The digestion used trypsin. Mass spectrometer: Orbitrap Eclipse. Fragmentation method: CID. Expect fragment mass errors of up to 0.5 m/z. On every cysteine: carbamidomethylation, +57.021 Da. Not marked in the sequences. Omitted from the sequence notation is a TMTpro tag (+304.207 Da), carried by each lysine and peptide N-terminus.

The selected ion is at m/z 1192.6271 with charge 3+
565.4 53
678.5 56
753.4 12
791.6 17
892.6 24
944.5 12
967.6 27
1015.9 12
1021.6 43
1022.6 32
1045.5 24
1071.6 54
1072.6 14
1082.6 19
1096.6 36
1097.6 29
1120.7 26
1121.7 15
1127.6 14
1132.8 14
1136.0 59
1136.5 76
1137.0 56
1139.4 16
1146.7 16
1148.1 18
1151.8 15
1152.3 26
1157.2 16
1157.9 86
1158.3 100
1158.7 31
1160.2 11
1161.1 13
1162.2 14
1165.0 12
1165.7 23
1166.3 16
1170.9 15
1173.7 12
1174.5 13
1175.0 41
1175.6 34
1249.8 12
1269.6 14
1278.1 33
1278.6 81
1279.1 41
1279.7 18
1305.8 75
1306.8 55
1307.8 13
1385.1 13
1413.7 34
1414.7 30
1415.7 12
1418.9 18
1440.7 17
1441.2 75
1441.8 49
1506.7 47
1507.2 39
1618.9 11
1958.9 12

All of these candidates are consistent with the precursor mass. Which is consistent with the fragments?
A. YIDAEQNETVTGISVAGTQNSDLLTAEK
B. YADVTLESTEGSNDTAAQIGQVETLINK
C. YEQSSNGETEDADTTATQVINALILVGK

B. b and y ions matched in the spectrum: 1 for A, 14 for B and 0 for C.

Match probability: 0.99
What each peak is: 1278.6 b22++ | 1136.5 b19++ | 1305.8 y9 | 678.5 y3 | 1306.8 y9 isotope | 565.4 y2 | 1506.7 b26++ | 1021.6 y6 | 1096.6 b7 | 1413.7 b10 | 1022.6 y6 isotope | 1414.7 b10 isotope | 1097.6 b7 isotope | 967.6 b6 | 1120.7 y7 | 892.6 y5 | 1418.9 y10 | 791.6 y4 | 1440.7 b25-H2O++ | 1146.7 y19++ | 1121.7 y7 isotope | 1269.6 b22-H2O++ or b22-NH3++ | 1165.0 b20++ | 1015.9 b17++ | 1958.9 b16 | 753.4 b4